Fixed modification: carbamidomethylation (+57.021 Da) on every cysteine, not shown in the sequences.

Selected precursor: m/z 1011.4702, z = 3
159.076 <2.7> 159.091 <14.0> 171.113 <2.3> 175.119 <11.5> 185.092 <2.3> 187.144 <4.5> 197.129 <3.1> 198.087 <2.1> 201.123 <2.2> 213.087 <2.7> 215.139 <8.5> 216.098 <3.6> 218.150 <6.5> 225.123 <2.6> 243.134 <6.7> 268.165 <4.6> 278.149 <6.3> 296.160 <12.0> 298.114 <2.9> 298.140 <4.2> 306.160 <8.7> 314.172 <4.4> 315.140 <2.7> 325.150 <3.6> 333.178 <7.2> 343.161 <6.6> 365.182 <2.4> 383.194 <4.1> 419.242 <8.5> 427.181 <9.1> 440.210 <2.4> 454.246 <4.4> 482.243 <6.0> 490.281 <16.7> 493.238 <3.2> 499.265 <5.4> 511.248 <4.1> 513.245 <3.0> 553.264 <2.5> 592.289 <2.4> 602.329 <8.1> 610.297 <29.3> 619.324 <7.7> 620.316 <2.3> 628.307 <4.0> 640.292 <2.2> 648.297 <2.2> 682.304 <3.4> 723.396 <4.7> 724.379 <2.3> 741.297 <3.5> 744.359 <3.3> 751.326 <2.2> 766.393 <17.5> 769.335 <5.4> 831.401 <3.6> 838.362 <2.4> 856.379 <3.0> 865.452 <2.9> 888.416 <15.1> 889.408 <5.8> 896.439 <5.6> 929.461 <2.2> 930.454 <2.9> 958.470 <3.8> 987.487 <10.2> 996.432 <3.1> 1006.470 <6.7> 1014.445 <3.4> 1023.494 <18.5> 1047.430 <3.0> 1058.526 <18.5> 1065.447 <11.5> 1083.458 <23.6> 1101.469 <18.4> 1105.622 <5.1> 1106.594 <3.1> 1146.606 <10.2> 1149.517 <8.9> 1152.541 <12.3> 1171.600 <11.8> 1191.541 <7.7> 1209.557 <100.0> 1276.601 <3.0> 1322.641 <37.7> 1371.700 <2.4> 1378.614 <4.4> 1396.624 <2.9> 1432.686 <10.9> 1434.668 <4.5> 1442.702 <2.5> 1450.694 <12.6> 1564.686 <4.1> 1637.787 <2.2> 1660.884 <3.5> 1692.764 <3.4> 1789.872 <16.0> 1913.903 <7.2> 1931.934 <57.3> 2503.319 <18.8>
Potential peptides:
1. SPGTPAEESTGSPPTWQIGEQEFEALMR [99%]
Molecular formula: C131H198N34O47S
Mass error: +0.6 ppm
Share of listed intensity explained: 65%
Backbone bonds with an ion: 20 of 27
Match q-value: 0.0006
Protein's organism: Cricetulus griseus
Order not shown by the fragments: S1-P2, G3-T4, S9-G11, P13-T15, Q21-E22
Interpreted peaks: 159.08: int GT | 159.09: imm(W) | 171.11: int IG | 175.12: y1 | 185.09: b2 | 278.15: int PPT-H2O | 296.16: int PPT | 298.14: int PAE | 306.16: y2 | 314.17: int EAL | 325.15: b4-H2O | 343.16: b4 | 383.19: int SPPT | 419.24: y3 | 427.18: int PAEE | 440.21: b5 | 482.24: int PPTW | 490.28: y4 | 493.24: b6-H2O | 511.25: b6 | 513.25: int PTWQ | 553.26: int PGTPAE | 610.30: int PPTWQ | 619.32: y5 | 640.29: b7 | 751.33: b8-H2O | 766.39: y6 | 769.34: b8 | 838.36: b9-H2O | 996.43: b11-H2O | 1006.47: y8-NH3 | 1014.45: b11 | 1023.49: y8 | 1083.46: b12-H2O | 1101.47: b12 | 1152.54: y9 | 1191.54: y10-H2O | 1209.56: y10 | 1322.64: y11 | 1378.61: b15-H2O | 1396.62: b15 | 1432.69: y12-H2O | 1450.69: y12 | 1564.69: b16-H2O | 1692.76: b17-H2O | 1913.90: y16-H2O | 1931.93: y16

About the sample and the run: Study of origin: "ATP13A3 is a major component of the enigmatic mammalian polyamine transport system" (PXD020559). Derived from Cricetulus griseus. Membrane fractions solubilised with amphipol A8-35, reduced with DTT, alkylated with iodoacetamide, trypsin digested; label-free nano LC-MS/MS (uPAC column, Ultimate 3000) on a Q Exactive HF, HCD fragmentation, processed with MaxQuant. The sample: strain: CHO cells; material: cells; extract: membrane fraction. The peptides result from digestion with trypsin. Mass spectrometer used: Q Exactive HF. The software merged each recognised isotope cluster into one peak at charge 1.